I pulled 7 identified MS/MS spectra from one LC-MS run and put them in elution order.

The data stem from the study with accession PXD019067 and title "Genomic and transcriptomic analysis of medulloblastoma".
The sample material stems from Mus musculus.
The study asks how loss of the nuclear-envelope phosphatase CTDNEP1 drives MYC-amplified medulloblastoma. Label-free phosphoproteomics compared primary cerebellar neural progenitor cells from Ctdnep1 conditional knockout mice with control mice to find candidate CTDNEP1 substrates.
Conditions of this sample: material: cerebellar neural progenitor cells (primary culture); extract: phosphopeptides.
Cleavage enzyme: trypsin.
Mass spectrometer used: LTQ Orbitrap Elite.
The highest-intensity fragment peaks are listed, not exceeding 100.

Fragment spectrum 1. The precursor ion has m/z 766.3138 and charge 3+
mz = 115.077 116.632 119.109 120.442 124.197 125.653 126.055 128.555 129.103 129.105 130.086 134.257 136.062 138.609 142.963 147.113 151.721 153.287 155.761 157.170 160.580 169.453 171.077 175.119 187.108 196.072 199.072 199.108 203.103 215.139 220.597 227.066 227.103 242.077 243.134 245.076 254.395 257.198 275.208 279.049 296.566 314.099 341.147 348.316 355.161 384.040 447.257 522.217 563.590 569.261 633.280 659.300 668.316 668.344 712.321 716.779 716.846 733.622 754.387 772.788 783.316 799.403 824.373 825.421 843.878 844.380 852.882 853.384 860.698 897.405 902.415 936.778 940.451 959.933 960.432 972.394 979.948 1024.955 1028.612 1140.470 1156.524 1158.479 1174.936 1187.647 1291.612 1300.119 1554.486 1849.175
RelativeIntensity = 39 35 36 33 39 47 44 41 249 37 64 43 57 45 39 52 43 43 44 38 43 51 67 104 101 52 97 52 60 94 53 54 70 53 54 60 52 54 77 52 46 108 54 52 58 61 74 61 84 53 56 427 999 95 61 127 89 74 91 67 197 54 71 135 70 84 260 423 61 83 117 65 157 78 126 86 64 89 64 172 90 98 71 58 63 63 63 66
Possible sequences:
1. RGPAETAAADSEADT(ph)DPEEER (90%)
Calculated mass: 2295.9129 Da
Explained intensity: 14%
Peaks accounted for: {"659.300": "y(5)", "940.451": "b(10)", "825.421": "b(9)", "175.119": "y(1)", "754.387": "b(8)", "1156.524": "b(12)", "972.394": "y(8)-H3PO4", "522.217": "y(9)-H3PO4 2+"}

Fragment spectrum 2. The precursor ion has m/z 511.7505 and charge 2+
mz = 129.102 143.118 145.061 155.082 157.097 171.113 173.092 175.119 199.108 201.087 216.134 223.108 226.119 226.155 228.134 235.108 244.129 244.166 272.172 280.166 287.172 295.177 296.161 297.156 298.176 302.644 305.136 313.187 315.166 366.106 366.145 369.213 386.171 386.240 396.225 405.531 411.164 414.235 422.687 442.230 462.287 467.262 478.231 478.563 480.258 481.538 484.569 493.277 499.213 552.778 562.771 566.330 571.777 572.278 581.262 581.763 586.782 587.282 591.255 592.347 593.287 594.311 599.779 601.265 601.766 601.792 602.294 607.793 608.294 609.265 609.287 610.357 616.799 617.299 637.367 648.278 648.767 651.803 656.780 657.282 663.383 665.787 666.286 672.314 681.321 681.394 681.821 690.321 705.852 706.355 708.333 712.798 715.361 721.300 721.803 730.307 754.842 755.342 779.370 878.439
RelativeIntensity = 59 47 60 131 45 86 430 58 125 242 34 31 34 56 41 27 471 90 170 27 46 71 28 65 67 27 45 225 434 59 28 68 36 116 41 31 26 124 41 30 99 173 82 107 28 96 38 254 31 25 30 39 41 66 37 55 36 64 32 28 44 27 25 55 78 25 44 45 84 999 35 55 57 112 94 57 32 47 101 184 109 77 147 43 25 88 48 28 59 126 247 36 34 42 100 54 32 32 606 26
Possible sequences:
1. SGVAVPTS(ph)PK (99%)
Calculated mass: 1021.4845 Da
Explained intensity: 51%
Peaks accounted for: {"609.265": "y(5)", "779.370": "y(7)", "244.129": "b(3)", "315.166": "b(4)", "493.277": "b(6)-H2O", "708.333": "y(6)", "313.187": "y(3)-H3PO4", "199.108": "internal PT", "414.235": "b(5)", "386.240": "a(5)", "244.166": "y(2)", "681.394": "y(7)-H3PO4", "171.113": "internal VA", "369.213": "internal AVPT", "298.176": "internal VPT", "297.156": "b(4)-H2O", "145.061": "b(2)", "366.106": "internal PTS(ph)", "129.102": "y(1)-H2O", "226.155": "y(2)-H2O", "610.357": "y(6)-H3PO4", "143.118": "internal VA-CO", "287.172": "a(4)", "157.097": "internal GV", "305.136": "y(5) 2+", "396.225": "b(5)-H2O", "228.134": "internal GVA", "216.134": "a(3)", "226.119": "b(3)-H2O", "591.255": "y(5)-H2O", "690.321": "y(6)-H2O", "280.166": "internal VPT-H2O", "411.164": "y(3)", "878.439": "y(8)"}

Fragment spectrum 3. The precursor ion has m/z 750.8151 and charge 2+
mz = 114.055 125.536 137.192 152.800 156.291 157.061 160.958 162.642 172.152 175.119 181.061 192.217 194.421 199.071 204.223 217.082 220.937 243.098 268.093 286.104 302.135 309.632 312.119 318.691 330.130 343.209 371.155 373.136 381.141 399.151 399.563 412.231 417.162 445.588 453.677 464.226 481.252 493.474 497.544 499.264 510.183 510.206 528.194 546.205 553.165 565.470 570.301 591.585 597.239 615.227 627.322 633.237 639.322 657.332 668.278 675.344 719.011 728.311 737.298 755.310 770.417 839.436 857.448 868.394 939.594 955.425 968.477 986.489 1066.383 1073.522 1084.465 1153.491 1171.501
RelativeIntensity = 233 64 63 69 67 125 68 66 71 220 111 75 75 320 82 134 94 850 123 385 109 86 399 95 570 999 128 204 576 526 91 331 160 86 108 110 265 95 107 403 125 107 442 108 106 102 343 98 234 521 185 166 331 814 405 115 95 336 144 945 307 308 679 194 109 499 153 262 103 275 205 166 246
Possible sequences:
1. (ac)-AESSESLSASS(ph)PAR (99%)
Calculated mass: 1499.6141 Da
Explained intensity: 70%
Peaks accounted for: {"343.209": "y(3)", "755.310": "y(7)", "243.098": "b(2)", "657.332": "y(7)-H3PO4", "857.448": "y(9)-H3PO4", "330.130": "b(3)", "399.151": "b(4)-H2O", "615.227": "b(6)-H2O", "955.425": "y(9)", "528.194": "b(5)-H2O", "668.278": "y(6)", "499.264": "y(5)-H3PO4", "312.119": "b(3)-H2O", "570.301": "y(6)-H3PO4", "728.311": "b(7)-H2O", "412.231": "y(4)-H3PO4", "199.071": "internal ES-H2O", "770.417": "y(8)-H3PO4", "1073.522": "y(11)-H3PO4", "986.489": "y(10)-H3PO4", "1171.501": "y(11)", "597.239": "y(5)", "114.055": "b(1)", "175.119": "y(1)", "1084.465": "y(10)", "868.394": "y(8)", "633.237": "b(6)", "1153.491": "y(11)-H2O", "417.162": "b(4)", "737.298": "y(7)-H2O", "217.082": "internal ES", "302.135": "a(3)", "546.205": "b(5)", "510.206": "y(4)"}

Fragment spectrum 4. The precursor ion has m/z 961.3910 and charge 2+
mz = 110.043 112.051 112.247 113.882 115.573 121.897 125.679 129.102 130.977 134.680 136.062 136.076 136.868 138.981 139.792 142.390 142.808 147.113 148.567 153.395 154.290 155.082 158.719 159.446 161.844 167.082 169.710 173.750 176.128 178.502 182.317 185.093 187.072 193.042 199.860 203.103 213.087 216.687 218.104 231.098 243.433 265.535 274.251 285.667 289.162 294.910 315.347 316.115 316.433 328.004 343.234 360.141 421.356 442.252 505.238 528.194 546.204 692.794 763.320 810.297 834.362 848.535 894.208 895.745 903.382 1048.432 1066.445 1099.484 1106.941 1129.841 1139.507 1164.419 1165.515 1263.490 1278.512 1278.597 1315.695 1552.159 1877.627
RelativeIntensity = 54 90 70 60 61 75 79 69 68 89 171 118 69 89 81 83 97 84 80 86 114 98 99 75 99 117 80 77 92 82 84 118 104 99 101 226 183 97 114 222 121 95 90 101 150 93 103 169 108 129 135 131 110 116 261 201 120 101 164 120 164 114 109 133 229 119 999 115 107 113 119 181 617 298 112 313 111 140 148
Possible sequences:
1. TEEGEIVYS(ph)AEESENR (99%)
Calculated mass: 1920.7626 Da
Explained intensity: 45%
Peaks accounted for: {"1066.445": "y(9)-H3PO4", "1165.515": "y(10)-H3PO4", "1278.597": "y(11)-H3PO4", "1263.490": "y(10)", "505.238": "y(4)", "903.382": "y(8)-H3PO4", "203.103": "a(2)", "231.098": "b(2)", "528.194": "b(5)-H2O", "213.087": "b(2)-H2O", "1164.419": "y(9)", "316.115": "internal EEG", "763.320": "y(6)", "834.362": "y(7)", "289.162": "y(2)", "360.141": "b(3)", "546.204": "b(5)", "136.076": "immonium Y", "187.072": "internal EG"}

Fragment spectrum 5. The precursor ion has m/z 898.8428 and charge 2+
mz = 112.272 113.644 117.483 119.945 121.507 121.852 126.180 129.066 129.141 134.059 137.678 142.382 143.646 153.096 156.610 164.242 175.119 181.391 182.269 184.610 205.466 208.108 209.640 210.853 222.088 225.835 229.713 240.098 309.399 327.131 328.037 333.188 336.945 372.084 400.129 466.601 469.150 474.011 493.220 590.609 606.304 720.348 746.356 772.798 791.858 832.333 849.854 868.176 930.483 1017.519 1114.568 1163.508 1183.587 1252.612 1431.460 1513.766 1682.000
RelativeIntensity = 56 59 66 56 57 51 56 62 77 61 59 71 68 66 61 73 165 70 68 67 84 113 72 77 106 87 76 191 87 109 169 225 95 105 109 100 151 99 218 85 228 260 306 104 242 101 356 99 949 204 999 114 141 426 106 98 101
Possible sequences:
1. S(ph)C(cam)TSS(ph)PSPLNLC(cam)SAR (85%)
2. SC(cam)TS(ph)S(ph)PSPLNLC(cam)SAR (5%)
Calculated mass: 1795.6672 Da
Explained intensity: 46%
Peaks accounted for (first sequence): {"1114.568": "y(10)", "930.483": "y(8)", "849.854": "precursor-H3PO4 2+", "720.348": "y(6)", "606.304": "y(5)", "333.188": "y(3)", "493.220": "y(4)", "1017.519": "y(9)", "328.037": "b(2)", "175.119": "y(1)", "1183.587": "y(11)-H3PO4"}

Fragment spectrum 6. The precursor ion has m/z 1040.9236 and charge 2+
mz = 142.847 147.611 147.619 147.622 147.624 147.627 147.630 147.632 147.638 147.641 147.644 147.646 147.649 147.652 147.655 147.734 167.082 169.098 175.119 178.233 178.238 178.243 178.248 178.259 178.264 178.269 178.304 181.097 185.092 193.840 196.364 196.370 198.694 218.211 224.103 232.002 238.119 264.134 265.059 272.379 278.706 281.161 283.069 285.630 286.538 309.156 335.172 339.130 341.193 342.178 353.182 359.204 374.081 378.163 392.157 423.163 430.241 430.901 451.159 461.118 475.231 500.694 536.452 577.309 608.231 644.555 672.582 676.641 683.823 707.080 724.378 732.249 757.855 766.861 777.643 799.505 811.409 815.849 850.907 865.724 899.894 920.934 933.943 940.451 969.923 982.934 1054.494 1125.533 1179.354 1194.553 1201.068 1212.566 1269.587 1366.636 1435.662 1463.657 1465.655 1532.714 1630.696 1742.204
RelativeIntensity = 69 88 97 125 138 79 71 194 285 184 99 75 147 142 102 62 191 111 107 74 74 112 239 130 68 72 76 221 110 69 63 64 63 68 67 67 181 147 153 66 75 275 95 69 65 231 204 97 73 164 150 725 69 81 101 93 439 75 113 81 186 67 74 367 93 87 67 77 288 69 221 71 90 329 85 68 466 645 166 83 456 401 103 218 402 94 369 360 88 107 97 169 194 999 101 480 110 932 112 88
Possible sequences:
1. TT(ph)PAPS(ph)PGSANESFFAPSR (95%)
2. T(ph)TPAPS(ph)PGSANESFFAPSR (5%)
Calculated mass: 2079.8340 Da
Explained intensity: 51%
Peaks accounted for (first sequence): {"1366.636": "y(13)", "1532.714": "y(15)-H3PO4", "359.204": "y(3)", "815.849": "y(15) 2+", "811.409": "y(7)", "899.894": "y(17) 2+", "430.241": "y(4)", "1054.494": "y(9)", "577.309": "y(5)", "1125.533": "y(10)", "766.861": "y(15)-H3PO4 2+", "683.823": "y(13) 2+", "724.378": "y(6)", "940.451": "y(8)", "1269.587": "y(12)", "1212.566": "y(11)", "850.907": "y(17)-H3PO4 2+", "342.178": "y(3)-NH3", "265.059": "b(2)-H2O", "353.182": "b(4)-H3PO4", "451.159": "b(4)", "1630.696": "y(15)", "169.098": "internal PA", "185.092": "b(2)-H3PO4", "1194.553": "y(11)-H2O", "175.119": "y(1)", "1435.662": "y(14)-H3PO4", "283.069": "b(2)", "423.163": "a(4)", "341.193": "y(3)-H2O"}

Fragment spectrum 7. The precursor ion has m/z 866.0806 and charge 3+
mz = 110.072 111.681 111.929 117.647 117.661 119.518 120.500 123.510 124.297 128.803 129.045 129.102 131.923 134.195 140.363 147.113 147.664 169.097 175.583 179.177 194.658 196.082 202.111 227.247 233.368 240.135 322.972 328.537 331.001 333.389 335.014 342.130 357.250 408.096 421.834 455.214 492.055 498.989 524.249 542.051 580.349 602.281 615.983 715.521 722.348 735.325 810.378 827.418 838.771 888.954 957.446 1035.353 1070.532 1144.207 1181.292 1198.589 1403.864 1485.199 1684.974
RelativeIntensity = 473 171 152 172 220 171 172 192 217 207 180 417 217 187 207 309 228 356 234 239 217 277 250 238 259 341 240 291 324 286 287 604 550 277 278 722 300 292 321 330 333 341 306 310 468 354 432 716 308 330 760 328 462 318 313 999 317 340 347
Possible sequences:
1. (pyro)-QTELFAHFIQPAAQKT(ph)PTS(ph)PLK (98%)
Calculated mass: 2595.2176 Da
Explained intensity: 39%
Peaks accounted for: {"1198.589": "b(10)", "957.446": "b(8)", "455.214": "b(4)", "342.130": "b(3)", "357.250": "y(3)", "110.072": "immonium H", "722.348": "y(6)", "1070.532": "b(9)", "810.378": "b(7)", "129.102": "y(1)-H2O", "602.281": "b(5)", "240.135": "internal PAA", "888.954": "b(16)-H3PO4 2+", "524.249": "y(4)", "147.113": "y(1)"}